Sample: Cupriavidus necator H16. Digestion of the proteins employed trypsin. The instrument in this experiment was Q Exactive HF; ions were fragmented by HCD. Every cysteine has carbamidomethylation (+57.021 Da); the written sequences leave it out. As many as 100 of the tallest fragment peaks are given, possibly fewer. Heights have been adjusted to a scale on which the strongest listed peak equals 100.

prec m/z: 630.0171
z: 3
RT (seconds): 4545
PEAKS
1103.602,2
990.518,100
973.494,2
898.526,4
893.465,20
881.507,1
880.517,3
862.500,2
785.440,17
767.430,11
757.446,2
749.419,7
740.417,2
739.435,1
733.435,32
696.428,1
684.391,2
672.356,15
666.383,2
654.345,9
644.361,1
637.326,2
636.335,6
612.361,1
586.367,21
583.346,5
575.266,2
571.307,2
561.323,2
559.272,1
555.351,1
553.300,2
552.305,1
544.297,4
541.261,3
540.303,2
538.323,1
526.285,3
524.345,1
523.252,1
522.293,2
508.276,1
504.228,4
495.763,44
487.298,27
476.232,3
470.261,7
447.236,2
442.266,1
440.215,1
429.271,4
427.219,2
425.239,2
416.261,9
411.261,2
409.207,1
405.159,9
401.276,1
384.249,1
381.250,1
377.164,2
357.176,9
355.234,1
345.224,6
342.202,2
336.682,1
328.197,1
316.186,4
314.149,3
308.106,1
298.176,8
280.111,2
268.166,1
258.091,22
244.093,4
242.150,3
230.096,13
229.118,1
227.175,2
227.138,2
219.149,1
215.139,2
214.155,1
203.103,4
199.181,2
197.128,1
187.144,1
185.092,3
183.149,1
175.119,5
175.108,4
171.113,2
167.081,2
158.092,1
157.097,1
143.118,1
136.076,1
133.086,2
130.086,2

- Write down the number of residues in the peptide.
  The peptide is 17 residues long.

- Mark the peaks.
  175.119 y1, 345.224 y3, 416.261 y4, 487.298 y5, 586.367 y6, 733.435 y7, 893.465 y8, 447.236 y8++, 990.518 y9, 495.763 y9++, 1103.602 y10, 552.305 y10++, 203.103 b2, 316.186 b3, 429.271 b4, 544.297 b5, 672.356 b6, 785.440 b7, 898.526 b8, 158.092 y1-NH3, 328.197 y3-NH3, 973.494 y9-NH3, 185.092 b2-H2O, 298.176 b3-H2O, 411.261 b4-H2O, 526.285 b5-H2O, 654.345 b6-H2O, 767.430 b7-H2O, 880.517 b8-H2O, 175.108 a2, 401.276 a4, 644.361 a6, 757.446 a7, 143.118 VA-CO internal, 171.113 VA internal, 187.144 TL-CO internal, 197.128 TL-H2O internal, 199.181 LL-CO internal, 214.155 QL-CO internal, 215.139 TL internal, 227.175 LL internal, 229.118 LD internal, 230.096 PC-CO internal, 242.150 QL internal, 244.093 DQ internal, 258.091 PC internal, 280.111 CF-CO internal, 308.106 CF internal, 342.202 LLD internal, 355.234 QLI internal, 357.176 LDQ internal, 405.159 PCF internal, 470.261 LLDQ internal, 504.228 PCFV internal, 575.266 PCFVA internal

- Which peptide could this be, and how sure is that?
  TTLLDQLIPCFVAAGLR
Est. probability: 0.99
Other candidates: none close